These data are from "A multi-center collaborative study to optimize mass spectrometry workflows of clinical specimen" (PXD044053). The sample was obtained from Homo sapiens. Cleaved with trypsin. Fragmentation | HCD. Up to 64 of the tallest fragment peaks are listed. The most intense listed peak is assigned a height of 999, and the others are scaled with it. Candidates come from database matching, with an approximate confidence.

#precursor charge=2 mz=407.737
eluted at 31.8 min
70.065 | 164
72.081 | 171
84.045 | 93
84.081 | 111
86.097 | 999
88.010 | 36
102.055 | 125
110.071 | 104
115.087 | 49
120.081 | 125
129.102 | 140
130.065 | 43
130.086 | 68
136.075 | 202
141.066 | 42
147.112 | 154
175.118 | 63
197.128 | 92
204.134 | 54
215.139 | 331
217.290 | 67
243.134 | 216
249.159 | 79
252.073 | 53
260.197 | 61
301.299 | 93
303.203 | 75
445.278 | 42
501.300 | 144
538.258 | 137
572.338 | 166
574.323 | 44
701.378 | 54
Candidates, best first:
  LEAPTVGK, 99%
Modified residues: none; Molecular formula: C36H63N9O12; Matched intensity: 70%; Cleavages seen: 6 of 7; From protein: Seizure protein 6 homolog (SEZ6, Q53EL9); Position in protein: 22-29; Observed mass: 813.459 Da; Peptide ends: one end was not made by the enzyme
What each peak is: 70.065 P immonium, 72.081 V immonium, 84.045 E-18 immonium, 84.081 K-17 immonium, 86.097 L/I immonium, 102.055 E immonium, 129.102 y1-18, 130.086 y1-17, 147.112 y1, 204.134 y2, 215.139 a2, 243.134 b2, 303.203 y3, 501.300 y5, 572.338 y6, 701.378 y7